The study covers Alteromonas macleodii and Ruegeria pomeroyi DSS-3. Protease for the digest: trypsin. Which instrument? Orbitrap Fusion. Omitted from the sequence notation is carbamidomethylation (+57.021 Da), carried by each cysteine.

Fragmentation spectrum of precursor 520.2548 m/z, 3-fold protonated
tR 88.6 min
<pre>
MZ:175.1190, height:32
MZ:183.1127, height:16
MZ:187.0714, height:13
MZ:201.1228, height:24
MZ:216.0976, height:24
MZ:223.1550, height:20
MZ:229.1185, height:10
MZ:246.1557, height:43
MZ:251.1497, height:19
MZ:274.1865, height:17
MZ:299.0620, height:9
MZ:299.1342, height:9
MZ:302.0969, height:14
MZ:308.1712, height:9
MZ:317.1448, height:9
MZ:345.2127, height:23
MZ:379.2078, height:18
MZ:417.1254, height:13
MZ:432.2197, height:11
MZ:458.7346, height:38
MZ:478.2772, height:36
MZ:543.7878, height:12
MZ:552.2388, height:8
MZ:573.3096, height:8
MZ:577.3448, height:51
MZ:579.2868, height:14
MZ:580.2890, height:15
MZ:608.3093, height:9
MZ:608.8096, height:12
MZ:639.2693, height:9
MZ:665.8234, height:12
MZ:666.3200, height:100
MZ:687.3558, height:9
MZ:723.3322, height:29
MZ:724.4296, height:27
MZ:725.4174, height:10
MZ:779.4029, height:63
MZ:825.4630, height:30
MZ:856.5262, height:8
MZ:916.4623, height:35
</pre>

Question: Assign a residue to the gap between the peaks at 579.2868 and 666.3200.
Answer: The spacing of 87.0332 matches serine (S), whose residue mass is 87.0320.

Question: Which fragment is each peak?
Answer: 175.1190 y1 +R; 246.1557 y2 +A; 432.2197 y4 +GE; 579.2868 y5 +F; 666.3200 y6 +S; 779.4029 y7 +I; 916.4623 y8 +H; 458.7346 y8++; 543.7878 y10++ +GL; 608.3093 y11++ +E; 665.8234 y12++ +D; 723.3322 y13++ +D; 229.1185 b2 +ID; 201.1228 a2; 187.0714 internal EG; 223.1550 internal LH-CO; 251.1497 internal LH; 302.0969 internal DEG; 308.1712 internal GLH; 417.1254 internal DDEG; 608.8096 y11++ isotope

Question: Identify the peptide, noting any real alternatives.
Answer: IDDEGLHISFGEAR
How sure: almost certain, 99%